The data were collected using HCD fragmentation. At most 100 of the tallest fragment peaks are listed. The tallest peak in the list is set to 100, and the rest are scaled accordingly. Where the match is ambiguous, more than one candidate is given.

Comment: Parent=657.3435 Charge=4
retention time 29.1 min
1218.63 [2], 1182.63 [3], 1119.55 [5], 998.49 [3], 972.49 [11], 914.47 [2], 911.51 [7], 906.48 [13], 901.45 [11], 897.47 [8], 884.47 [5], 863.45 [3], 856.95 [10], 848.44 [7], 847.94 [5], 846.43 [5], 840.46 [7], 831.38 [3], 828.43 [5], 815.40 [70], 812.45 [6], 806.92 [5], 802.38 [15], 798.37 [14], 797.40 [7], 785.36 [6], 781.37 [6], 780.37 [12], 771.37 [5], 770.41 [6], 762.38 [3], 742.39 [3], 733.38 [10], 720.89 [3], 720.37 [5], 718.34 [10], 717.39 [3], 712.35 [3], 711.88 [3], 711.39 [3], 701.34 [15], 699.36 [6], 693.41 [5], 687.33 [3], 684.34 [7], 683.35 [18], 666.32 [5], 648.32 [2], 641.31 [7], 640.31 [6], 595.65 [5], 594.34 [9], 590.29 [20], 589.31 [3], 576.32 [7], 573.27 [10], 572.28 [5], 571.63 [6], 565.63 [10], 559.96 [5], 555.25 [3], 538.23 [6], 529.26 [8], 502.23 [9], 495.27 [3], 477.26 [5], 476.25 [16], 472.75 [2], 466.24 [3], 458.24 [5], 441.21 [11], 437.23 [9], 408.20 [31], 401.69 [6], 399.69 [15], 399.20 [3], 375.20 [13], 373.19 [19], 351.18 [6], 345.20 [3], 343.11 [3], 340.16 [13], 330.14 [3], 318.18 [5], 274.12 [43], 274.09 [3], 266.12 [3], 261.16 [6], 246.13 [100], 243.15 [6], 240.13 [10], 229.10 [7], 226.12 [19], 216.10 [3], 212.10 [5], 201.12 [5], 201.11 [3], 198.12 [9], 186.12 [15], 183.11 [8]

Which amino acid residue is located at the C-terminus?
Asparagine, symbol N.

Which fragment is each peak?
y2 +KN at 261.16, y3 +G at 318.18, y4 +G at 375.20, y5 +T at 476.25, y6 +N at 590.29, y7 +Q at 718.34, y8 +P at 815.40, y8++ at 408.20, y9 +V at 914.47, y16++ at 863.45, b2 +C(+57.02)L at 274.12, b3 +V at 373.19, b4 +E at 502.23, b7 +KGD at 802.38, b7++ at 401.69, b8 +V at 901.45, b9 +A at 972.49, b10 +F at 1119.55, b11 +V at 1218.63, b13++ +KH at 742.39, b13+++ at 495.27, b15++ +QT at 856.95, b15+++ at 571.63, b16++ +V at 906.48, y2-H2O at 243.15, y5-H2O at 458.24, y6-NH3 at 573.27, y8-H2O at 797.40, y8-NH3 at 798.37, y8-H2O++ at 399.20, y8-NH3++ at 399.69, y10-NH3 at 998.49, b7-NH3 at 785.36, b13-H2O++ at 733.38, b15-H2O++ at 847.94, b15-NH3++ at 848.44, b16-H2O++ at 897.47, a2 at 246.13, a3 at 345.20, int TV-H2O at 183.11, int KG at 186.12, int PQ-CO at 198.12, int TV at 201.12, int NT at 216.10, int PQ at 226.12, int HQ at 266.12, int NTGG at 330.14, int PQN at 340.16, int PQNT at 441.21, int HQTV at 466.24, int PQNTGG at 555.25

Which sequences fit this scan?
1. C(+57.02)LVEKGDVAFVKHQTVPQNTGGKN (99%)